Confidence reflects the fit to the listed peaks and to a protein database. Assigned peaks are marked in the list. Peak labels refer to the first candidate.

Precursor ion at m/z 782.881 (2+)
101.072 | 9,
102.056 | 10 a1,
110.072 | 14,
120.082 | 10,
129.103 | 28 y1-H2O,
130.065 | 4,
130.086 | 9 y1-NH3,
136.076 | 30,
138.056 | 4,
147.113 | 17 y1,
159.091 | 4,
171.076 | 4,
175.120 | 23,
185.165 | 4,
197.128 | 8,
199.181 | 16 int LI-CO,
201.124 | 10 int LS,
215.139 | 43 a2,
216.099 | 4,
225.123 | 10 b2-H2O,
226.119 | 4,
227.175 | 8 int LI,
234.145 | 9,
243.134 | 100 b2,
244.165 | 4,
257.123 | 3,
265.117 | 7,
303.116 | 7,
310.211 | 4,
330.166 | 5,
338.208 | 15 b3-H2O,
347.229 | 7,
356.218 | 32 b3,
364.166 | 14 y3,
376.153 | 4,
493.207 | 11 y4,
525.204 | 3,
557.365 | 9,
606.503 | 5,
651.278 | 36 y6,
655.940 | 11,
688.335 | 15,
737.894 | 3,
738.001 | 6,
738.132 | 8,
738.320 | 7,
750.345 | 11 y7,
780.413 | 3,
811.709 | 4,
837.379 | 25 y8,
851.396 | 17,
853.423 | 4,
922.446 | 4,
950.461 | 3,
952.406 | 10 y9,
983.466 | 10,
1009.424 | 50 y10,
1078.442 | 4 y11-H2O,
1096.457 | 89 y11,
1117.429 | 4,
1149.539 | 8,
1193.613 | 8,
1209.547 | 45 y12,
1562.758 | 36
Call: ELILSGN[Deamidated]SVGTEGC[Carbamidomethyl]K
Confidence: firm
Modified residues: deamidation on N7 and carbamidomethylation on C14
Chemical formula: C64H109N17O26S
Calculated monoisotopic mass: 1563.7450 Da
Cleavages seen: 11 of 14
Organism: Trypanosoma brucei
Measured neutral mass: 1563.747 Da

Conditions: Taxonomy: Trypanosoma brucei. The sample: material: cells; time: bloodstream form. For digestion, trypsin was used. Spectra were acquired on Q Exactive. Charge deconvolution was applied to those fragments whose charge was readable.